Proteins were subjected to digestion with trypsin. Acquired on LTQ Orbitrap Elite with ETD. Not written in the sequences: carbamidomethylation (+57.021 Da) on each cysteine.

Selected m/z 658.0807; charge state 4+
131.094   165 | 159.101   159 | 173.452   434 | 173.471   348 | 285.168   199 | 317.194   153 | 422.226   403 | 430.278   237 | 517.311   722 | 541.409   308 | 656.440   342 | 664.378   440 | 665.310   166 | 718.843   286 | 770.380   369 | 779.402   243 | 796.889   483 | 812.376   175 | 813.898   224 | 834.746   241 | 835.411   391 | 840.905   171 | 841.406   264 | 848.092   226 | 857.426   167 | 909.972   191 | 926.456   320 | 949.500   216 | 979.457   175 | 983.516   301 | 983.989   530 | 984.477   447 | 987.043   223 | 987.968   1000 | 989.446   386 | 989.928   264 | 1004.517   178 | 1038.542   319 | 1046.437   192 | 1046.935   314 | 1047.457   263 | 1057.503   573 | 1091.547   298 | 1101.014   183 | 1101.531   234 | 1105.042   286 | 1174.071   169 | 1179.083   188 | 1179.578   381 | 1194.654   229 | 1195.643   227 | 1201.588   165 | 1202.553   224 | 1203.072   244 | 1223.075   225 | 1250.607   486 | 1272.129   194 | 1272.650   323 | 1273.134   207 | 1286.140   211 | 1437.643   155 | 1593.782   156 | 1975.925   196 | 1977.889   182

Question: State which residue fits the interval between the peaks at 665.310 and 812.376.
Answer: Measured gap 147.066 versus residue mass 147.068: a match to phenylalanine (F).

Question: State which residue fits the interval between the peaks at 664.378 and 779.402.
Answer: Peak-to-peak difference 115.024; matches aspartate (D), residue mass 115.027.

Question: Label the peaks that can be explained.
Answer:
949.50: y9
131.09: z1 +K
317.19: z3 +SV
159.10: z3++
430.28: z4 +L
517.31: z5 +S
664.38: z6 +F
779.40: z7 +D
1004.52: z10 +APG
1091.55: z11 +S
718.84: z14++ +ESE
796.89: z15++ +R
909.97: z17++ +LI
983.52: z18++ +F
1105.04: z21++ +DGA
834.75: z23+++ +RH
285.17: c2 +[Gln->pyro-Glu]-QR
422.23: c3 +H
665.31: c6 +DGA
812.38: c7 +F
1038.54: c9 +LI
1194.65: c10 +R
770.38: c13++ +ESE
813.90: c14++ +S
926.46: c17++ +APG
1057.50: c19++ +DF
1101.01: c20++ +S
1250.61: c23++ +LSV
1593.78: z15+H

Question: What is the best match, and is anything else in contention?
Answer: [Gln->pyro-Glu]-QRHDGAFLIRESESAPGDFSLSVK
ID confidence: 99%
Could also be: n/a

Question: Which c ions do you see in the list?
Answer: c2, c3, c6, c7, c9, c10, c13, c14, c17, c19, c20 and c23.

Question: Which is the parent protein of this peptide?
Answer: Growth factor receptor-bound protein 2 (Grb2, Q60631), residues 77 to 100.

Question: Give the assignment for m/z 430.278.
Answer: Ion: z4. m/z: 430.278. Corresponds to the last 4 residues (LSVK), charge 1+.

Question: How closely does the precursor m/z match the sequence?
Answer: The m/z should be 658.0806 in theory, so the error is +0.2 ppm.